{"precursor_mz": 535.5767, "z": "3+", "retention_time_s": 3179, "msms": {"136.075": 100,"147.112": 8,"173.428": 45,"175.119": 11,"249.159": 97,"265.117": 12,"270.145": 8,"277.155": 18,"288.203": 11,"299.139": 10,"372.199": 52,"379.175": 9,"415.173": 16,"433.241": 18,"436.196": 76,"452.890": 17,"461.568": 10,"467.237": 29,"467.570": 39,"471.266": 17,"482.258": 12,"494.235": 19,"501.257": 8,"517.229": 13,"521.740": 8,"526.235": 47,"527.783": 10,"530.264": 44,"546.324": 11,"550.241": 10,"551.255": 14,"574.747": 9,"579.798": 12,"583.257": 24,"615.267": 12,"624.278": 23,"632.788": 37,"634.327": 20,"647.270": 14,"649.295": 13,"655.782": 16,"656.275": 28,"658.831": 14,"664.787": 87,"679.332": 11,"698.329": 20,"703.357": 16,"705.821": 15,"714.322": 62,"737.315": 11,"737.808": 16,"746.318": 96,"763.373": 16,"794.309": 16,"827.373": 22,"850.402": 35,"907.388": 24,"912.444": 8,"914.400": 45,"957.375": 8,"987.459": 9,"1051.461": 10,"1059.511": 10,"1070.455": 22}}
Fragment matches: y1 = 175.119; y3 = 379.175; y4 = 436.196; y6 = 698.329; y7 = 827.373; y8 = 914.400; y9 = 1051.461; y9^2 = 526.235; y10^2 = 583.257; y11^2 = 664.787; y12^2 = 746.318; b2 = 277.155; b7 = 907.388; b8 = 1070.455; y4-CH4SO = 372.199; y5-CH4SO = 471.266; y6-CH4SO = 634.327; y7-CH4SO = 763.373; y8-CH4SO = 850.402; y9-CH4SO = 987.459; y9-CH4SO^2 = 494.235; y9-H2O^2 = 517.229; y10-CH4SO^2 = 551.255; y10-NH3^2 = 574.747; y11-CH4SO^2 = 632.788; y11-H2O^2 = 655.782; y11-NH3^2 = 656.275; y12-CH4SO^2 = 714.322; y12-H2O^2 = 737.315; y12-NH3^2 = 737.808; a2 = 249.159; int(YNH) = 415.173; Imm-Y = 136.075
Putative IDs:
1) IYYNHSEYVGGM(+15.99)R | 99%
Modified residues: oxidation on M12 | Formula: C71H101N19O22S | Calculated monoisotopic mass: 1603.7089 Da | Precursor error: -0.4 ppm | Explained intensity: 70% | Backbone bonds with an ion: 11 of 12 | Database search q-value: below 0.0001 | Observed mass: 1603.708 Da

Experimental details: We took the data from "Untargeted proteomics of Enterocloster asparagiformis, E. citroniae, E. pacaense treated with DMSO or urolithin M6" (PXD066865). Conditions of this sample: material: cell lysate; treatment: vehicle (DMSO); time: 4 h. enzyme=trypsin. Spectrometer: Orbitrap Fusion.